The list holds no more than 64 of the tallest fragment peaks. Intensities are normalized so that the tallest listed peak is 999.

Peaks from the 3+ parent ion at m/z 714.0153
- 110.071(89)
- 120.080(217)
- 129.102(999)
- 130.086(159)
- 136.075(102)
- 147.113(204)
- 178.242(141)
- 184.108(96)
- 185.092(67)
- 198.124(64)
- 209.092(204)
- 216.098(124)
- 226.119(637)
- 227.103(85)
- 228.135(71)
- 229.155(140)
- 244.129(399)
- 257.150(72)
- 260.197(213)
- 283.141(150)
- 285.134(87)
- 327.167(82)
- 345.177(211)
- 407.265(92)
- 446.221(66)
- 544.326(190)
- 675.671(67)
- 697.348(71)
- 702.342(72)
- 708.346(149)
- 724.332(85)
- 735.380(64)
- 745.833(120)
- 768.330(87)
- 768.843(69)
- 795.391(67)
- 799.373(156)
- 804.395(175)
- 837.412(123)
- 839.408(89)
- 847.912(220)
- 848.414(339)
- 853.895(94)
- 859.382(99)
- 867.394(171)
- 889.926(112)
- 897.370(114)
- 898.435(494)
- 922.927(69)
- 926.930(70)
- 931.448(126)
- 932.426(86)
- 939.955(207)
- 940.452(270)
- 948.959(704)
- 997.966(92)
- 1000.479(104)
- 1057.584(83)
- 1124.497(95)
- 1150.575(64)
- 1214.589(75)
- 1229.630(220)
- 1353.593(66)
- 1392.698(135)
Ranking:
1. DKTTSSQYGDELRDHFLK | 99%
Modified residues: none | Molecular formula: C92H142N26O33 | Calculated mass: 2139.0233 Da | Explained intensity: 70% | Backbone bonds with an ion: 12 of 17 | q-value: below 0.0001 | Order not fixed by the main ion series: S6-Q7, G9-D10, E11-D14
Marked peaks:
  147.113 y1
  260.197 y2
  407.265 y3
  544.326 y4
  1057.584 y8
  1229.630 y10
  1392.698 y11
  804.395 y13^2+
  847.912 y14^2+
  898.435 y15^2+
  948.959 y16^2+
  675.671 y17^3+
  244.129 b2
  345.177 b3
  446.221 b4
  867.394 b15^2+
  129.102 y1-H2O
  130.086 y1-NH3
  795.391 y13-H2O^2+
  889.926 y15-NH3^2+
  939.955 y16-H2O^2+
  940.452 y16-NH3^2+
  226.119 b2-H2O
  227.103 b2-NH3
  327.167 b3-H2O
  708.346 precursor-NH3^3+
  216.098 int. SQ
  285.134 int. HF
  110.071 imm. H
  120.080 imm. F
  136.075 imm. Y
  848.414 y14^2+ M+1

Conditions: organism=Prevotella intermedia ATCC 25611 = DSM 20706. Experimental condition: strain: ATCC 25611; medium: brain-heart infusion and tryptic soy broth with hemin, vitamin K and cysteine; time: 24 h growth. Digest: trypsin. The peptides were measured on Orbitrap Fusion Lumos.